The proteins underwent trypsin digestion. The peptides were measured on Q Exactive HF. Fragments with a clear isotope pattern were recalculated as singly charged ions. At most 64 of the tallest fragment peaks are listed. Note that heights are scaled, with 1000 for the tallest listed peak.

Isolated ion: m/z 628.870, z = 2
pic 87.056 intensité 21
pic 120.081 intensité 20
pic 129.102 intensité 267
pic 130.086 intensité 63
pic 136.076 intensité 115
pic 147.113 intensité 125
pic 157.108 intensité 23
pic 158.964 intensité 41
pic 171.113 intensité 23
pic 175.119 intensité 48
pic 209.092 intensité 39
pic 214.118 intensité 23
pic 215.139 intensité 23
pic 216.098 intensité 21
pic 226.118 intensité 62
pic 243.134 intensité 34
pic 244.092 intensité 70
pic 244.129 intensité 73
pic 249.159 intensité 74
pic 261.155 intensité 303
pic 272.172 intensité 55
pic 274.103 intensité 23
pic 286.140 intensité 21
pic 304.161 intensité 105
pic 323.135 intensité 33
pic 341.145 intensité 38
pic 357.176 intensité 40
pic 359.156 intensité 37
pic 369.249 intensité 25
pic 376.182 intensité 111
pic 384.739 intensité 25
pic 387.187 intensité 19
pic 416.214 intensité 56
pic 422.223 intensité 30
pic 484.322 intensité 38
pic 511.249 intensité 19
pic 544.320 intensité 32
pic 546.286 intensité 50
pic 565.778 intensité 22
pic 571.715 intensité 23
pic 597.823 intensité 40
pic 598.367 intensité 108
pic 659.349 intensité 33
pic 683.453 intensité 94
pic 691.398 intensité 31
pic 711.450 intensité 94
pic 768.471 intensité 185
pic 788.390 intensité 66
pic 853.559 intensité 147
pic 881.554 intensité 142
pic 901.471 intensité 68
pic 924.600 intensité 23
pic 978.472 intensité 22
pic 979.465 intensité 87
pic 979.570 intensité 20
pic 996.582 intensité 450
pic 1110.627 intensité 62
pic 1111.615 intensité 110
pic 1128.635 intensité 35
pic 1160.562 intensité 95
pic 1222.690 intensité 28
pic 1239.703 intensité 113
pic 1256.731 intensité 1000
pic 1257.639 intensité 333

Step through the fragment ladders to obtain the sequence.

Precursor m/z 628.870, charge 2+, neutral mass 1255.725 Da.

The y ions, taken from the C-terminus, build up from water plus a proton (19.018):
y1 147.113: +128.095 = K
y2 261.155: +114.042 = N
y3 376.182: +115.027 = D
y5 546.286: +170.104 = maybe A + V, or G + L/I; order not shown
Step from the final y ion to the whole peptide (MH+): 710.45 = a gap of unknown composition

b series, read from the N-terminus, starting from a proton (1.007):
b? 484.322: +483.315 = a gap of unknown composition
b? 598.367: +114.045 = N
b? 711.450: +113.083 = L/I
b? 768.471: +57.021 = G
b? 881.554: +113.083 = L/I
b? 996.582: +115.028 = D
b? 1110.627: +114.045 = N
Last b ion to whole peptide (MH+, less water): 128.10 = K

So far the sequence reads [483.315]NLGLDNK, with masses in place of the unread parts. Read L as L or I.

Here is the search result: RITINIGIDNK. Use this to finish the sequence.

RITI weighs 483.317, for the gap of 483.315.
The whole peptide comes to 1255.725 Da, against 1255.725 measured.

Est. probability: 0.99
Peak assignments: 1256.731 is parent, 996.582 is b9, 261.155 is y2, 129.102 is y1-H2O, 768.471 is b7, 853.559 is a8, 881.554 is b8, 147.113 is y1, 376.182 is y3, 598.367 is b5, 711.450 is b6, 683.453 is a6, 244.129 is y2-NH3, 130.086 is y1-NH3, 1110.627 is b10, 546.286 is y5, 484.322 is b4, 359.156 is y3-NH3, 384.739 is b7++, 87.056 is N immonium, 286.140 is int. GID